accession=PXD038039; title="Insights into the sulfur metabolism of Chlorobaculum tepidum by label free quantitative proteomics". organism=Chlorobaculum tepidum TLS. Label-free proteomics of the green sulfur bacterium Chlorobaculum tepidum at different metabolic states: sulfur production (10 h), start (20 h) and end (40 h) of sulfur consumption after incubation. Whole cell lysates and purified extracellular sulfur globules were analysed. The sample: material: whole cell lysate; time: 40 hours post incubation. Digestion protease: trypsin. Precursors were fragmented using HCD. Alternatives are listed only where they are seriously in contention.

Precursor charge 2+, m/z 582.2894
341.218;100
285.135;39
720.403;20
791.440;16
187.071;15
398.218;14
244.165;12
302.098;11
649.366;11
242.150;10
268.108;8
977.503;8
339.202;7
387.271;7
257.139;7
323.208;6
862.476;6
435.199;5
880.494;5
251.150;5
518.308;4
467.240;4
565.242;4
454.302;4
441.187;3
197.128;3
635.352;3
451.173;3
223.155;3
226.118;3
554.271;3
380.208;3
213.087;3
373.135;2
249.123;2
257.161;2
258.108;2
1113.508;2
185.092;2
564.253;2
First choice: GEDAAAFDLVR, near certain
Modified residues: none | Elemental formula: C50H78N14O18 | Precursor error: +2.1 ppm | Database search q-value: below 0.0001 | Protein: Valine--tRNA ligase (valS, Q8KC74) | Protein positions: 744-754 | Stretches of unproven order: G1-E2, F7-D8, L9-R11
Labelled peaks: {"b2": 187.07, "y2-NH3": 257.16, "int. DAA": 258.11, "b3": 302.10, "b4": 373.14, "y3": 387.27, "y5": 649.37, "y6": 720.40, "y7": 791.44, "y8": 862.48, "y9": 977.50}